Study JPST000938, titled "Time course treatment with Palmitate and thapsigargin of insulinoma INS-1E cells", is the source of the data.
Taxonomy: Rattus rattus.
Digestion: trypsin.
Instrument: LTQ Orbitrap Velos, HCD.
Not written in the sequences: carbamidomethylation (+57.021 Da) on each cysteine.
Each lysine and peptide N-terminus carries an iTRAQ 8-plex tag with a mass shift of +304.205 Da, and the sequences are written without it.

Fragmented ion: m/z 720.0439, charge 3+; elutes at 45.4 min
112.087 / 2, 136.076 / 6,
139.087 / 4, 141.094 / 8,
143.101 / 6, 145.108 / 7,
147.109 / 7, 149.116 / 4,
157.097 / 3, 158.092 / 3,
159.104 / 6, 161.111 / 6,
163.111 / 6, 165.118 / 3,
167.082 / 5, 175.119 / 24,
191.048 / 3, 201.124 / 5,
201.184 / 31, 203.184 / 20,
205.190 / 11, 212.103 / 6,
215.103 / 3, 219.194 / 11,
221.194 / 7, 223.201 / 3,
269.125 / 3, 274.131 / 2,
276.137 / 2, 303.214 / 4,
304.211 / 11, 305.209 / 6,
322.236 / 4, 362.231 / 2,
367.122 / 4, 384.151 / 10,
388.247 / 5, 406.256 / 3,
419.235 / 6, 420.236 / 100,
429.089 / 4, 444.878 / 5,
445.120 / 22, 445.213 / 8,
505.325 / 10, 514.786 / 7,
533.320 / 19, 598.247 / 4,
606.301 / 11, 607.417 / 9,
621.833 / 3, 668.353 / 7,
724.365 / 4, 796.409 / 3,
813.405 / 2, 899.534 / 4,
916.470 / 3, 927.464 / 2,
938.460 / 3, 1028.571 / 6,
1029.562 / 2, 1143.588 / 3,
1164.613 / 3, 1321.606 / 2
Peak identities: y1 +R = 175.119 | y2 +K = 607.417 | y2++ = 304.211 | y4 +YE = 899.534 | y5 +E = 1028.571 | y5++ = 514.786 | y6 +D = 1143.588 | y7++ +V = 621.833 | y11++ = 813.405 | b1 +D = 420.236 | b2 +L = 533.320 | b6 = 916.470 | y1-NH3 = 158.092 | a2 = 505.325 | internal PN = 212.103 | internal DV = 215.103 | internal PNG = 269.125 | internal PNGD = 384.151 | internal PNGDVD = 598.247 | imm(R-NH3) = 112.087 | imm(Y) = 136.076 | tag ion = 305.209 | y5 M+1 = 1029.562
Interpretation: DLPNGDVDEYEKR
Assignment confidence: confident
Next best: none found
Calculated mass: 2157.1163 Da | Precursor error: -3.0 ppm | Matched intensity: 49% | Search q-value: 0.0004 | Protein match: RNA helicase (Ddx50, D3ZG48) | Observed mass: 2157.110 Da